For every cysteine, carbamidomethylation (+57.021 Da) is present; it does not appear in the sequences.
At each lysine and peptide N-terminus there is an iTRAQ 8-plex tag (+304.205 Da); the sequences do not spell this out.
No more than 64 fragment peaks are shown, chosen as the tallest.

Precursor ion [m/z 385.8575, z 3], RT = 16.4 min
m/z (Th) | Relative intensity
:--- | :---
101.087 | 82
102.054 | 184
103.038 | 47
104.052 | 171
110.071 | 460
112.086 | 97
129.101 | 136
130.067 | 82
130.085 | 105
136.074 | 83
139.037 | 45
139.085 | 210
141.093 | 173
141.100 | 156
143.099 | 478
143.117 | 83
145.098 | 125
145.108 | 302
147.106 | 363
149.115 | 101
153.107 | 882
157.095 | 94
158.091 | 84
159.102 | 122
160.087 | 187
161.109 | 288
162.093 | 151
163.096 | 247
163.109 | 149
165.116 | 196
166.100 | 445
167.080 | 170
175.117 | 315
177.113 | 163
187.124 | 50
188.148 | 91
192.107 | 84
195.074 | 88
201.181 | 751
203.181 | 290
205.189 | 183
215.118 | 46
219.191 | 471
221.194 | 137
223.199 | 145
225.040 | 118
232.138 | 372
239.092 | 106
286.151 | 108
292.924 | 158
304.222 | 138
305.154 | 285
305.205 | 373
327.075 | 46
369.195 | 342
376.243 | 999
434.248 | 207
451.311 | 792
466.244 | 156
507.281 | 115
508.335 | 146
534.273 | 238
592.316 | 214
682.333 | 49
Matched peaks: y1+ +R (175.117); y2+ +G (232.138); y3+ +H (369.195); y4+ +P (466.244); b1+ +A (376.243); y1-NH3+ (158.091); y6-H3PO4+ (682.333); imm H (110.071); imm R-NH3 (112.086)
Assignment: AFS(+79.97)PHGR - 99%
PTMs: phosphorylation on S3
Intensity explained: 20%
Order not fixed by the main ion series: F2-S3

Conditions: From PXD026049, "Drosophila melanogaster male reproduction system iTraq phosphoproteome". The biological material was derived from Drosophila melanogaster. Recorded for this sample: material: male reproductive system (testis, accessory gland, ejaculatory duct, ejaculatory bulb); extract: TiO2 phosphopeptide enrichment; mixed conditions: Wolbachia wMel-infected and uninfected males, 3 replicates each. The protein sample was treated with trypsin for digestion. Recorded with HCD fragmentation (instrument: Q Exactive HF).